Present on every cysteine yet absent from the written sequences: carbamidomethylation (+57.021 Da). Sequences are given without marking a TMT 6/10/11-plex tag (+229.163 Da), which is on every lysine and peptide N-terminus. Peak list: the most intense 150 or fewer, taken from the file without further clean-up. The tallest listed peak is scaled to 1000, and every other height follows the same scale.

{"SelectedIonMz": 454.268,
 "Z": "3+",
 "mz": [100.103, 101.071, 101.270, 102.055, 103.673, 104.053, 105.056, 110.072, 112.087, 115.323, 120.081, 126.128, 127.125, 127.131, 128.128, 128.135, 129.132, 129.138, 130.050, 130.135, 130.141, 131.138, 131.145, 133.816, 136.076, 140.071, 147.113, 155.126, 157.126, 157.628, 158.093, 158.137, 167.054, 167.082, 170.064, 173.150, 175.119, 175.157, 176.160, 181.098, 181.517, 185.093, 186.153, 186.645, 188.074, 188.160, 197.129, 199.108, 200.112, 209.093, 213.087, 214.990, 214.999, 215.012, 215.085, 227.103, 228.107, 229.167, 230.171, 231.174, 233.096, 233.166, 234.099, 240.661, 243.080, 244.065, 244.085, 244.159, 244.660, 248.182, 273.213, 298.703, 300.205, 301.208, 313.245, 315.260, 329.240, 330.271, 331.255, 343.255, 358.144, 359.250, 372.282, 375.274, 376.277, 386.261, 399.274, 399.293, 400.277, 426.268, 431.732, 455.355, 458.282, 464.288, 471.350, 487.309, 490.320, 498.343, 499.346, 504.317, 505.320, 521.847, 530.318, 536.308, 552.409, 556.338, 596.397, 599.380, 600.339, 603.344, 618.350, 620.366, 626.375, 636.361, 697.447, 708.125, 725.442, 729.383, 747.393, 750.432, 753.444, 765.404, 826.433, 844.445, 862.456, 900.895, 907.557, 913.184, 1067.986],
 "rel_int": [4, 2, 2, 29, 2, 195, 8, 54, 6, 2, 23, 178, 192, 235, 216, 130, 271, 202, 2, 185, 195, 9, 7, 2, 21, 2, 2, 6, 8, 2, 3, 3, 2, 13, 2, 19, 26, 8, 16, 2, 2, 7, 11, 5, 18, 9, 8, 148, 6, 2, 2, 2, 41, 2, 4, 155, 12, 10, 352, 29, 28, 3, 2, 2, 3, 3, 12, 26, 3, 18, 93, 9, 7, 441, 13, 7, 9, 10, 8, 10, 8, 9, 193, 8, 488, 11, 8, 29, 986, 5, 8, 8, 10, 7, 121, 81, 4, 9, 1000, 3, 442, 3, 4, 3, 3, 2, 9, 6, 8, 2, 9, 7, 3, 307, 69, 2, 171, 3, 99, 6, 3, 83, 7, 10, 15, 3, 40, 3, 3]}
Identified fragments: 376.277 [y1], 505.320 [y2], 636.361 [y3], 765.404 [y4], 862.456 [y5], 431.732 [y5^2], 301.208 [b1], 400.277 [b2], 499.346 [b3], 596.397 [b4], 725.442 [b5], 359.250 [y1-NH3], 487.309 [y2-H2O], 244.159 [y2-H2O^2], 618.350 [y3-H2O], 747.393 [y4-H2O], 844.445 [y5-H2O], 273.213 [a1], 372.282 [a2], 471.350 [a3], 697.447 [a5], 197.129 [int. VP], 199.108 [int. PE-CO], 209.093 [int. PE-H2O], 227.103 [int. PE], 358.144 [int. PEM], 102.055 [imm(E)], 104.053 [imm(M)], 230.171 [tag ion], 126.128 [tag reporter], 127.125 [tag reporter], 127.131 [tag reporter], 128.128 [tag reporter], 128.135 [tag reporter], 129.132 [tag reporter], 129.138 [tag reporter], 130.135 [tag reporter], 130.141 [tag reporter], 131.138 [tag reporter], 131.145 [tag reporter], 105.056 [imm(M) iso1], 200.112 [int. PE-CO iso1], 228.107 [int. PE iso1], 231.174 [tag ion iso1], 244.660 [y2-H2O^2 iso1]
ID: AVVPEMEK (secure)
Modified residues: only the fixed ones | Molecular formula: C55[13C]8H107N11[15N]2O17S | Calculated mass: 1359.7838 Da | Backbone bonds with an ion: 7 of 7 | Measured neutral mass: 1359.782 Da

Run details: The sample derives from Homo sapiens. Experimental condition: strain: iPSC line with NKX2-1 GFP and SFTPC tdTomato reporters; material: iPSC-derived alveolar epithelial type 2 cells; genotype: doxycycline-inducible KRAS G12D in AAVS1; extract: whole proteome; tmt mix: doxycycline vs vehicle. Protease used: trypsin. Spectrometer: Q Exactive HF-X. Multiply charged fragments may be listed at their singly charged m/z, since the data were charge-deconvoluted.